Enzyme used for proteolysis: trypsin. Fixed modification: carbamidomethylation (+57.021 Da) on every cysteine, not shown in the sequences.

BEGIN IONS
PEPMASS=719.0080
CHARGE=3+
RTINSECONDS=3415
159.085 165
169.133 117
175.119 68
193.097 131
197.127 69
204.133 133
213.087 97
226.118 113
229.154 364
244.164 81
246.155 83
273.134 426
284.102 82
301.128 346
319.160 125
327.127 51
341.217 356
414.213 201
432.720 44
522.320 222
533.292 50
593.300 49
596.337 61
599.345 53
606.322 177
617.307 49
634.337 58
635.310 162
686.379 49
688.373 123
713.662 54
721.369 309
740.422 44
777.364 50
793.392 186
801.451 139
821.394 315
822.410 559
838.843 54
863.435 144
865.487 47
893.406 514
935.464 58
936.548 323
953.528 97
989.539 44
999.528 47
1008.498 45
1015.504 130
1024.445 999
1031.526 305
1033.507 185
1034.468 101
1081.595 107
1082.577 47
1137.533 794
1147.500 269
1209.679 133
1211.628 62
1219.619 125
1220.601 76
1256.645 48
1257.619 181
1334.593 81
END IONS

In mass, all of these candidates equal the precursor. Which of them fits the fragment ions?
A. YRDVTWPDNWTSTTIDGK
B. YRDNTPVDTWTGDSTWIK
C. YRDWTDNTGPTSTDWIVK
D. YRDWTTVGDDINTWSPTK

Pick A, YRDVTWPDNWTSTTIDGK. Matching b and y ions: 10 for A, 0 for B, 0 for C and 0 for D.

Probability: 0.99
Assigned peaks: 204.13 (y2), 319.16 (y3), 533.29 (y5), 634.34 (y6), 721.37 (y7), 822.41 (y8), 1008.50 (y9), 1334.59 (y12), 635.31 (b5), 821.39 (b6), 1147.50 (b9), 617.31 (b5-H2O), 793.39 (a6)